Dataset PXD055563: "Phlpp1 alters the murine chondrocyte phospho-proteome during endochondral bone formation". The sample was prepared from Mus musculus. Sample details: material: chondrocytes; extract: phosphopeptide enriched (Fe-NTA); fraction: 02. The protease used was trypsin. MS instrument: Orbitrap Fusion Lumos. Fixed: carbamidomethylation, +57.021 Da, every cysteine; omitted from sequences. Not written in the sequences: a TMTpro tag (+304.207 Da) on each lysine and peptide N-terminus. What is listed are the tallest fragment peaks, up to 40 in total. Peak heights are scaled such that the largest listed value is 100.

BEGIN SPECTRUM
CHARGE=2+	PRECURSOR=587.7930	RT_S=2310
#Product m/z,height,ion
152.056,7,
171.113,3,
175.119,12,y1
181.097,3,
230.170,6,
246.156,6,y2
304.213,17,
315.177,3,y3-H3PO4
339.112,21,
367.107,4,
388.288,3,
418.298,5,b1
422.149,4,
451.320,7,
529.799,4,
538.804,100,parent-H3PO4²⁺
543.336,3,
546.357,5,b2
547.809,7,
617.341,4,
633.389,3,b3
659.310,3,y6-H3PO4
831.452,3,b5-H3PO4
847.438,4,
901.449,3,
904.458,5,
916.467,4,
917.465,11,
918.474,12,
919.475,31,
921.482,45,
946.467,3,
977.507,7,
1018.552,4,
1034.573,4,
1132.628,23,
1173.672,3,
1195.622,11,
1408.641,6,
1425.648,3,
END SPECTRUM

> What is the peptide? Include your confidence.
1. LQSES[+79.9663]AR: 0.98

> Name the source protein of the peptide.
Pleckstrin homology-like domain family B member 1 (Phldb1, Q6PDH0), residues 1199 to 1205.

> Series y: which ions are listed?
y1 and y2.

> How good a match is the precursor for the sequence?
Theoretical m/z = 587.7931, thus error = -0.1 ppm.